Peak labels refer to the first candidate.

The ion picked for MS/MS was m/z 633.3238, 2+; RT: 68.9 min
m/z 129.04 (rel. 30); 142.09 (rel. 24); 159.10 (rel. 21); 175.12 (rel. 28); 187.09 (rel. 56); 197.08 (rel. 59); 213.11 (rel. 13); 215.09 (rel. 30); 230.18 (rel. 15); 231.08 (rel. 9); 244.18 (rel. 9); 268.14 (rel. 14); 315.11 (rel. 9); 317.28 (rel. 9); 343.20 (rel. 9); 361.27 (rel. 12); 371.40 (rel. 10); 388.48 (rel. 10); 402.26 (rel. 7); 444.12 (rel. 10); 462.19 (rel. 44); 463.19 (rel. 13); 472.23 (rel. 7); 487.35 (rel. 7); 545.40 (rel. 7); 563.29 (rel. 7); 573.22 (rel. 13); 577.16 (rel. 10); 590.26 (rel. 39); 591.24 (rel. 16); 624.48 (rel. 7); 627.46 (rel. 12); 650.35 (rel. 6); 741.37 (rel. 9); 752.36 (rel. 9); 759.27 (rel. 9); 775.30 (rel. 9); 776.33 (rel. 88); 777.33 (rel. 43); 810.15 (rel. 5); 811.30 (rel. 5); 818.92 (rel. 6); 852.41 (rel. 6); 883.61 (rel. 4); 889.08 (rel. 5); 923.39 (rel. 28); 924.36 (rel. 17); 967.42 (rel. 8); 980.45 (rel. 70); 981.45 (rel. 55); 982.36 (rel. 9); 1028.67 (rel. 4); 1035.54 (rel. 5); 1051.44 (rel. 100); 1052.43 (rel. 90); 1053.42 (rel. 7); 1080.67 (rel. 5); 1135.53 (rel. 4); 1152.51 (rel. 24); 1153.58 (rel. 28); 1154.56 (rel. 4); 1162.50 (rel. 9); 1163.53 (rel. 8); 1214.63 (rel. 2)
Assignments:
y1 +R: 175.12
y2 +W: 361.27
y3 +T: 462.19
y4 +Q: 590.26
y5 +W: 776.33
y6 +F: 923.39
y7 +G: 980.45
y8 +A: 1051.44
y9 +T: 1152.51
b2 +LT: 215.09
b4 +AG: 343.20
y3-H2O: 444.12
y4-NH3: 573.22
y5-NH3: 759.27
y9-NH3: 1135.53
b2-H2O: 197.08
b3-H2O: 268.14
b5-H2O: 472.23
a2: 187.09
a4: 315.11
precursor-H2O^2: 624.48
immonium W: 159.10
y3 isotope: 463.19
y4 isotope: 591.24
y5 isotope: 777.33
y6 isotope: 924.36
y7 isotope: 981.45
Proposed peptide: LTAGFWQTWR, 0.99
Theoretical neutral mass: 1264.6353 Da
Error: -1.8 ppm
Order not shown by the fragments: none

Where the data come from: The material is from Xenopus laevis. Experimental condition: material: egg extract; extract: biotinylated H3.3 N-terminal tail peptide pull-down, streptavidin beads. Protease: trypsin. The fragmentation method was HCD, and the measurements were made on Orbitrap Fusion. Fragment masses are of low resolution, good to about 0.5 m/z.